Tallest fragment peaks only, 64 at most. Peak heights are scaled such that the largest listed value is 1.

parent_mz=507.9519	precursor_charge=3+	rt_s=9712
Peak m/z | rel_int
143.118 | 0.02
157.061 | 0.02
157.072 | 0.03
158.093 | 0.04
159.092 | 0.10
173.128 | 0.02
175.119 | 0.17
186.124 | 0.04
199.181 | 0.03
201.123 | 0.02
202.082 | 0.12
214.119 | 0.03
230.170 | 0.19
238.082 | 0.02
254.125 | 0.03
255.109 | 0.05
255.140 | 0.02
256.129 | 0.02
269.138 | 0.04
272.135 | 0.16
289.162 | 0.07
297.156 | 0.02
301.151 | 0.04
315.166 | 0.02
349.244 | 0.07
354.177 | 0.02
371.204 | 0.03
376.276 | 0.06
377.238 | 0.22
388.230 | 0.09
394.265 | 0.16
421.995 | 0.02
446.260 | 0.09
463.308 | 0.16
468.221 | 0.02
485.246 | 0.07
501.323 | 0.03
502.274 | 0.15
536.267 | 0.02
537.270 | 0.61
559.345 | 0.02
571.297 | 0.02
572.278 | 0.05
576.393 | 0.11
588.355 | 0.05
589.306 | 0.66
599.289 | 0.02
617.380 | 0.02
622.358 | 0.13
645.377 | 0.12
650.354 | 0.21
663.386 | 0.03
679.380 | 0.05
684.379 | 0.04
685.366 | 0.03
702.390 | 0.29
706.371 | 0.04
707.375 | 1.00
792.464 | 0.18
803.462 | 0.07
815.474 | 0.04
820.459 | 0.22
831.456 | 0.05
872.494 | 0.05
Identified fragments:
175.12	y1+ +R
289.16	y2+ +N
388.23	y3+ +V
502.27	y4+ +N
589.31	y5+ +S
702.39	y6+ +L
815.47	y7+ +L
872.49	y8+ +G
377.24	b1+ +[TMT6plex]-F
537.27	b2+ +C[Carbamidomethyl]
650.35	b3+ +L
707.38	b4+ +G
820.46	b5+ +L
158.09	y1-NH3+
272.14	y2-NH3+
371.20	y3-NH3+
485.25	y4-NH3+
571.30	y5-H2O+
572.28	y5-NH3+
684.38	y6-H2O+
685.37	y6-NH3+
349.24	a1+
622.36	a3+
679.38	a4+
792.46	a5+
173.13	int. LS-CO
186.12	int. NV-CO
201.12	int. LS
202.08	int. SN
214.12	int. NV
297.16	int. LSN-H2O
301.15	int. SNV
315.17	int. LSN
230.17	whole tag
Assignment: [TMT6plex]-FC[Carbamidomethyl]LGLLSNVNR (99%)
Molecular formula: C64[13C]4H113N18[15N]O18S; Calculated mass: 1520.8336 Da; Mass error: +0.2 ppm; Bond coverage: 10 of 10; Observed mass: 1520.834 Da
Looks chimeric with: [TMT6plex]-GTLSGWILSK[TMT6plex], 3+, precursor 507.31. Ions: y1+ 376.28, y2+ 463.31, b3+ 501.32, y3+ 576.39, b4+ 588.36, b5+ 645.38, b6+ 831.46

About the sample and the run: This sample is of Homo sapiens origin. The sample: material: lung tissue; clinical group: never-smoker lung adenocarcinoma without EGFR or ALK alteration; extract: tryptic peptides, high-pH reversed-phase fraction, global proteome; fraction: 4. Proteolysis: trypsin. Note that the data were acquired on Q Exactive with HCD fragmentation.